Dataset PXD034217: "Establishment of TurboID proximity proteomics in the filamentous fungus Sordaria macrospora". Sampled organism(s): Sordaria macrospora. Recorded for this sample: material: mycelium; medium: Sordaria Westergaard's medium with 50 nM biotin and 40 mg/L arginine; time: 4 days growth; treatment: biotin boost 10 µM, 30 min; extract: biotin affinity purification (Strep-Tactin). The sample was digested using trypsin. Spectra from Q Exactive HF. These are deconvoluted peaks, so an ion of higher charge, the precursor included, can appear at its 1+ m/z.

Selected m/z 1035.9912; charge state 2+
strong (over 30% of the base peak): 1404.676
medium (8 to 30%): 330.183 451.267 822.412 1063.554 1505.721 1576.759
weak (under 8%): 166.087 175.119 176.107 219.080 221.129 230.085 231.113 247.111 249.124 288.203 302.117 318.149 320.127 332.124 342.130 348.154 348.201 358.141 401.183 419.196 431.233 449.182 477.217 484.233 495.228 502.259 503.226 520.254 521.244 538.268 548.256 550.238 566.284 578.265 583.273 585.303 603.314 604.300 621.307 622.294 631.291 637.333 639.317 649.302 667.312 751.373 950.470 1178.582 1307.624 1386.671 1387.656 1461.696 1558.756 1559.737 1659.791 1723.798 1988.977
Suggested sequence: FTVM(+15.99)ATPEDLQANADYIR [99%]
Modified residues: oxidation on M4; Elemental formula: C90H139N23O31S; Theoretical neutral mass: 2069.9728 Da; Bond coverage: 14 of 17; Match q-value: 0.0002; From protein: Biotin carboxylase (SMACR_09567, A0A8S8ZG96); Location: 87-104; Residues whose order the peaks leave open: F1-T2, A5-T6, A14-D15
Marked peaks: 175.119 y1, 288.203 y2, 451.267 y3, 637.333 y5, 751.373 y6, 822.412 y7, 950.470 y8, 1063.554 y9, 1178.582 y10, 1307.624 y11, 1404.676 y12, 1576.759 y14, 1723.798 y15, 249.124 b2, 495.228 b4, 667.312 b6, 1386.671 y12-18, 1387.656 y12-17, 1558.756 y14-18, 1559.737 y14-17, 1659.791 y15-64, 231.113 b2-18, 330.183 b3-18, 477.217 b4-18, 548.256 b5-18, 603.314 b6-64, 649.302 b6-18, 221.129 a2, 639.317 a6, 219.080 M(+15.99)A internal, 247.111 VM(+15.99) internal, 302.117 M(+15.99)AT-18 internal, 318.149 VM(+15.99)A internal, 320.127 M(+15.99)AT internal, 342.130 PED internal, 419.196 TVM(+15.99)A internal, 583.273 PEDLQ internal